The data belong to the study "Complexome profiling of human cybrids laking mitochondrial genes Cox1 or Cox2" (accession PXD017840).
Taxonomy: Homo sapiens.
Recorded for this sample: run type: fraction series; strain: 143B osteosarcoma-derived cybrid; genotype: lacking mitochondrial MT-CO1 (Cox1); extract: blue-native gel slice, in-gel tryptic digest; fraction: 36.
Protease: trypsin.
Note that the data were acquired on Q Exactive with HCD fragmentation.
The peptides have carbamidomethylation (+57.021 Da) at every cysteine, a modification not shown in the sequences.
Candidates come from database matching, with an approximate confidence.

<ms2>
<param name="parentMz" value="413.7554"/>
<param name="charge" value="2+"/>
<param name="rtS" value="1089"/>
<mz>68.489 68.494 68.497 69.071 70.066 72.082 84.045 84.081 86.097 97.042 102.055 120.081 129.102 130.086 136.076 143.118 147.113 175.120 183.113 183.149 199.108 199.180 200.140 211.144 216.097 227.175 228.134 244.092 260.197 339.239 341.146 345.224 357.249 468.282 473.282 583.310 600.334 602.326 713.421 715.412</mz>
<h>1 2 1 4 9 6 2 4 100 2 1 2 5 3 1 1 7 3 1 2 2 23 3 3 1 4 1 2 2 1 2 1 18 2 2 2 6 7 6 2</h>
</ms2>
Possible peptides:
#1 ILNEPLK - near certain, 99%
Protein: Small ribosomal subunit protein uS2m (MRPS2, Q9Y399)
Species: Homo sapiens
Observed mass: 825.496 Da
Order taken from the database: N3-E4
Assignments:
* 147.113 = y1
* 260.197 = y2
* 357.249 = y3
* 600.334 = y5
* 713.421 = y6
* 227.175 = b2
* 129.102 = y1-H2O
* 130.086 = y1-NH3
* 339.239 = y3-H2O
* 468.282 = y4-H2O
* 583.310 = y5-NH3
* 199.180 = a2
* 183.149 = internal-PL-CO
* 200.140 = internal-LN-CO
* 211.144 = internal-PL
* 216.097 = internal-NE-CO
* 228.134 = internal-LN
* 244.092 = internal-NE
* 341.146 = internal-NEP
* 70.066 = immonium P
* 84.045 = immonium E-H2O
* 84.081 = immonium K-NH3
* 86.097 = immonium L/I
* 102.055 = immonium E